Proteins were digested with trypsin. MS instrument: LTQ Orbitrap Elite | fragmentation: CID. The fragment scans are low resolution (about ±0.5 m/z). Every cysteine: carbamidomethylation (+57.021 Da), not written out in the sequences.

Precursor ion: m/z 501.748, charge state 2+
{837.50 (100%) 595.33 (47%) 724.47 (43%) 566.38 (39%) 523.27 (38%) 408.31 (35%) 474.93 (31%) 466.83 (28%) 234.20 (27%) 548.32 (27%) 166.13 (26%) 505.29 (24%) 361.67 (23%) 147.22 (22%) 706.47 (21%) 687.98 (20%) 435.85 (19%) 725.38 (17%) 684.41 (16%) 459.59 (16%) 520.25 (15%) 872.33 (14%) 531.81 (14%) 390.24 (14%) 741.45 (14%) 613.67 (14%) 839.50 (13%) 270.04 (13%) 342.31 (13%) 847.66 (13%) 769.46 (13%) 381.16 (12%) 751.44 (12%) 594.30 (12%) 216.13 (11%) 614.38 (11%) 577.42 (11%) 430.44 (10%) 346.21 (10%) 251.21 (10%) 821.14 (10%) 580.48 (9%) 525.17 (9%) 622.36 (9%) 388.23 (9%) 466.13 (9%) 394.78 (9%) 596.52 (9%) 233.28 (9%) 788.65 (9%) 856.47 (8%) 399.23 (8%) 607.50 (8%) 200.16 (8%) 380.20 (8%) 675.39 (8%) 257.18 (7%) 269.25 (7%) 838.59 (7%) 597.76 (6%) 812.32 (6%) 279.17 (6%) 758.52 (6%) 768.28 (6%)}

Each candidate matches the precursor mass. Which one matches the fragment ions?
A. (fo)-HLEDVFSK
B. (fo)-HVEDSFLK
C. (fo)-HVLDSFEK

A; (fo)-HLEDVFSK. Matched b and y ions per candidate: 13 for A, 5 for B and 5 for C.

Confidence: good
What each peak is: y1 = 147.22, y2 = 234.20, y3 = 381.16, y5 = 595.33, y6 = 724.47, y7 = 837.50, b1 = 166.13, b2 = 279.17, b3 = 408.31, b4 = 523.27, b5 = 622.36, b6 = 769.46, b7 = 856.47, b3-H2O = 390.24, b4-H2O = 505.29, b6-H2O = 751.44, a2 = 251.21, a3 = 380.20, a6 = 741.45, y5 isotope = 596.52, y6 isotope = 725.38, y7 isotope = 838.59